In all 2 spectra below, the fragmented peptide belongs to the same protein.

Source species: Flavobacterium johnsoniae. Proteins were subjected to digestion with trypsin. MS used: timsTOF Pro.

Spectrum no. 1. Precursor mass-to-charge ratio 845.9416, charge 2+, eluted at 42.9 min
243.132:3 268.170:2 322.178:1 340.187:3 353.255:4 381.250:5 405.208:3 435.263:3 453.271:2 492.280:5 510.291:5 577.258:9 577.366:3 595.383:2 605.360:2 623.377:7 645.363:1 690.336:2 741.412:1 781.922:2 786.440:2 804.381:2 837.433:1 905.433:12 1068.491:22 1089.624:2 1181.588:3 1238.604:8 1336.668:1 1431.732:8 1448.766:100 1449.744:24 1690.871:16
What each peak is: 1068.491 (y10), 1690.871 (p), 905.433 (y9), 577.258 (y6), 1238.604 (y12), 1431.732 (y14-NH3), 623.377 (b6), 381.250 (internal LPLG), 510.291 (b5), 492.280 (b5-H2O), 405.208 (y4), 1181.588 (y11), 340.187 (b3), 435.263 (b4-H2O), 243.132 (b2), 804.381 (y8), 690.336 (y7), 595.383 (a6), 453.271 (b4), 786.440 (b7), 605.360 (b6-H2O), 645.363 (internal PLGIYT), 322.178 (b3-H2O), 837.433 (p-NH3^2)
Putative IDs:
* ELPLGIYTNIGDSGNK | 99%

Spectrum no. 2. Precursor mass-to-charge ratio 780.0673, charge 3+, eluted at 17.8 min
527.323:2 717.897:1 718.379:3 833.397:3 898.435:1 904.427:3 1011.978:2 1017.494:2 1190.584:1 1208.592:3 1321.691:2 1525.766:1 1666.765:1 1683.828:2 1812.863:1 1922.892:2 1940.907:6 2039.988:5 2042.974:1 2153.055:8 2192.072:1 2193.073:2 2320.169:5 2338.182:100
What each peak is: 2338.182 (p), 2153.055 (y19), 1940.907 (y17), 2039.988 (y18), 1208.592 (b11), 904.427 (y8), 833.397 (y7), 1922.892 (y17-H2O), 1321.691 (b12), 1683.828 (y15), 2193.073 (b20+i), 527.323 (b5), 1017.494 (y9), 1011.978 (y18-NH3^2), 1525.766 (y13), 2192.072 (b20), 717.897 (b13^2), 1190.584 (b11-H2O), 1666.765 (y15-NH3)
Putative IDs:
* GKIVEQGTHEELIAHNGTYNK | 99%

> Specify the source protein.
ATP-binding cassette, subfamily B, MsbA (SAMN05444388_10396, A0A1M5KJ47).

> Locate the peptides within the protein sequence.
ELPLGIYTNIGDSGNK (491-506), GKIVEQGTHEELIAHNGTYNK (580-600).

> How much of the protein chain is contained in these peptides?
37 of its 609 residues (6%).